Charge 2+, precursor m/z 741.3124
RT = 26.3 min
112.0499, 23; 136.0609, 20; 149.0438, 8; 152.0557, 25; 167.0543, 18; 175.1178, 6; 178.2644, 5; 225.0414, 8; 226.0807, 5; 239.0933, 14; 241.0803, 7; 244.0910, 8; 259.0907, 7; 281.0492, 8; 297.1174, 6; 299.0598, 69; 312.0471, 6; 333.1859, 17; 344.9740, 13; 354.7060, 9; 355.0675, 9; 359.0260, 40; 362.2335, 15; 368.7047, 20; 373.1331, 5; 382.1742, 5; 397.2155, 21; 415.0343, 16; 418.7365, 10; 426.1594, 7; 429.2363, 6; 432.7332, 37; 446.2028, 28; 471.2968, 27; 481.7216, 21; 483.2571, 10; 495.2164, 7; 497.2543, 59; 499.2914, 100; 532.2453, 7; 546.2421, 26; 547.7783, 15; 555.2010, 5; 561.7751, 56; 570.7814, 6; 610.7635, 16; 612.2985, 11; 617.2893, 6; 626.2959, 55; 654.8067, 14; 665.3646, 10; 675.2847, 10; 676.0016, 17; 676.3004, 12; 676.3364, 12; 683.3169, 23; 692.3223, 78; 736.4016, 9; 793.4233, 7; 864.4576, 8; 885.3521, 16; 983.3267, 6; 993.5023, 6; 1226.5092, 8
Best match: [TMTpro]-GHPS[Phospho]AGAEEEGG [confident, 99%]
Matched intensity: 56% | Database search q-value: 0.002 | Observed mass: 1480.610 Da | Specificity: one end was not made by the enzyme | Residues whose order the peaks leave open: P3-G6
Peak identities: 241.0803 (int. EE-H2O); 244.0910 (y_3-H2O); 259.0907 (int. EE); 362.2335 (b_1); 373.1331 (y_4-H2O); 397.2155 (b_6-H3PO4++); 432.7332 (b_7-H3PO4++); 446.2028 (b_6++); 471.2968 (a_2); 481.7216 (b_7++); 497.2543 (b_8-H3PO4++); 499.2914 (b_2); 546.2421 (b_8++); 561.7751 (b_9-H3PO4++); 610.7635 (b_9++); 626.2959 (b_10-H3PO4++); 654.8067 (b_11-H3PO4++); 665.3646 (b_4-H3PO4); 675.2847 (b_10++); 692.3223 (p-H3PO4++); 736.4016 (b_5-H3PO4); 793.4233 (b_6-H3PO4); 864.4576 (b_7-H3PO4); 885.3521 (y_10-H3PO4); 983.3267 (y_10); 993.5023 (b_8-H3PO4)

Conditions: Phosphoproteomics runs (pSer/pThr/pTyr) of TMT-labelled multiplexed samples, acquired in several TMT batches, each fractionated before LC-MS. Recorded for this sample: fraction: 1. Enzymatic digestion was performed using trypsin. Acquired with HCD fragmentation.